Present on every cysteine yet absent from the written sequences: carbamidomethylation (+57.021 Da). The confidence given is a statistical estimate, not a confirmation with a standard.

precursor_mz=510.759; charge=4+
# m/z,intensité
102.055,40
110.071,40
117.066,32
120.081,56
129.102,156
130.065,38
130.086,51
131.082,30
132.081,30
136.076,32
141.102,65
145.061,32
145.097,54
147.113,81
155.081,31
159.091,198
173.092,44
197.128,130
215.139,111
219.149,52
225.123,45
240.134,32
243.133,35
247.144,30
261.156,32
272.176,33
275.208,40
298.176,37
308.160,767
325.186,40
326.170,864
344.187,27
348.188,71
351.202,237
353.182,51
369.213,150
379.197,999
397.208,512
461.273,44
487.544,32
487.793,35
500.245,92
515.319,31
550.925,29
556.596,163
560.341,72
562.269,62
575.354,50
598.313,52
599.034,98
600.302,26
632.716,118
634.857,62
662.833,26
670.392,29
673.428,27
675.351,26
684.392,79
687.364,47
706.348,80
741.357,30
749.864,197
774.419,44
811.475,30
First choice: ELLWSSEHRSQPELSGGK, 99%
Theoretical neutral mass: 2039.0072 Da
Share of listed intensity explained: 22%
Cleavages seen: 11 of 17
Protein match: PEX5-related protein (PEX5L, Q8IYB4)
Position in protein: 207-224
Protein's organism: Homo sapiens
Precursor neutral mass: 2039.007 Da
Peak assignments:
y1: 147.113
y3: 261.156
y3²⁺: 131.082
y4: 348.188
y5: 461.273
y7: 687.364
y7²⁺: 344.187
y11²⁺: 598.313
y12²⁺: 662.833
y13²⁺: 706.348
y14²⁺: 749.864
y14³⁺: 500.245
y15³⁺: 562.269
b2: 243.133
y1-H2O: 129.102
y1-NH3: 130.086
y14-NH3²⁺: 741.357
b2-H2O: 225.123
a1: 102.055
a2: 215.139
imm(H): 110.071
imm(W): 159.091

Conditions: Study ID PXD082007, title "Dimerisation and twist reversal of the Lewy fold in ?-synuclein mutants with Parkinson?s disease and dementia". Sample: Homo sapiens. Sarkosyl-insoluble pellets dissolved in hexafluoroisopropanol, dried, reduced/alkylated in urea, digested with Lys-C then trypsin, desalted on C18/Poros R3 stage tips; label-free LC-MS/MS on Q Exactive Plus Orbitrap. Sample details: material: brain; extract: sarkosyl-insoluble fraction; clinical group: Parkinson's disease; method: label-free LC-MS/MS, Q Exactive Plus. Digest: trypsin. Note that fragmentation was by HCD.